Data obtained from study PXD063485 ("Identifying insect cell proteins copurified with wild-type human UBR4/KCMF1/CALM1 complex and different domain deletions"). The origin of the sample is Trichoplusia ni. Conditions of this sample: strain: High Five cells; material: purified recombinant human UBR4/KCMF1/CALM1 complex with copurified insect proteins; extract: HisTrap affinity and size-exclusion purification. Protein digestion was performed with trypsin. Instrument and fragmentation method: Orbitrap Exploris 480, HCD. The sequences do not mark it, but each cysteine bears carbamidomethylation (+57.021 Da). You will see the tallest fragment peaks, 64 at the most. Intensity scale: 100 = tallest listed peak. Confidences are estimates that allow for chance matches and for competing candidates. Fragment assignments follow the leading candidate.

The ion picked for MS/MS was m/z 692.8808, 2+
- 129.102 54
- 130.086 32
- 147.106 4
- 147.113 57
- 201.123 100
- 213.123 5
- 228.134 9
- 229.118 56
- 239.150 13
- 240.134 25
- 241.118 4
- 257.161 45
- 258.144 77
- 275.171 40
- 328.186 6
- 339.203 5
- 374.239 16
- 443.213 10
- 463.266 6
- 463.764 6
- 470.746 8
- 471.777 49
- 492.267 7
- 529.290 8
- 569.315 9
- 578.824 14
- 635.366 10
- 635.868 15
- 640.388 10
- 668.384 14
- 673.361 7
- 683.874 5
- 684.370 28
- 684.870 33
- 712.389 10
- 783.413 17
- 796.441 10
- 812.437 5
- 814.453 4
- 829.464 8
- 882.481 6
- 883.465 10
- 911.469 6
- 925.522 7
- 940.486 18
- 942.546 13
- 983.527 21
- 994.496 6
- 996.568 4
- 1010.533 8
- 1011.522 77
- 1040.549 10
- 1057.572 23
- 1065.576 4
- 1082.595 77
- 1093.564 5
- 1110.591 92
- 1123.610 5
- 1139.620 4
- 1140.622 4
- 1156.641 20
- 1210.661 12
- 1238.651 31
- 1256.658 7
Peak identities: a_2 (201.12) | b_11 (1110.59) | y_2-NH3 (258.14) | b_10 (1011.52) | a_11 (1082.60) | y_1 (147.11) | b_2 (229.12) | y_1-H2O (129.10) | y_9(2+) (471.78) | y_2-H2O (257.16) | y_2 (275.17) | p-NH3(2+) iso1 (684.87) | y_1-NH3 (130.09) | b_12 (1238.65) | p-NH3(2+) (684.37) | y_10 (1057.57) | a_10 (983.53) | y_11 (1156.64) | b_9 (940.49) | y_3 (374.24) | y_12(2+) iso1 (635.87) | y_11(2+) (578.82) | y_9 (942.55) | y_12(2+) (635.37) | y_10-NH3 (1040.55) | b_8 (883.47) | b_4 (443.21) | int. VQ (228.13) | y_10(2+) (529.29) | b_9(2+) (470.75) | y_8 (829.46) | y_9-NH3 (925.52) | y_7 (673.36) | y_9-NH3(2+) iso1 (463.76) | b_3 (328.19) | y_9-NH3(2+) (463.27) | b_10-NH3 (994.50) | b_11-NH3 (1093.56) | y_8-NH3 (812.44) | p-H2O(2+) (683.87) | y_11-NH3 iso1 (1140.62) | y_11-NH3 (1139.62)
Ranked matches:
  DIVDIRGNGAVQK (0.99)
Modified residues: none | Molecular formula: C58H101N19O20 | Calculated mass: 1383.7470 Da | Bond coverage: 11 of 12 | Protein's organism: Trichoplusia ni | Precursor neutral mass: 1383.747 Da | Order not shown by the fragments: G7-N8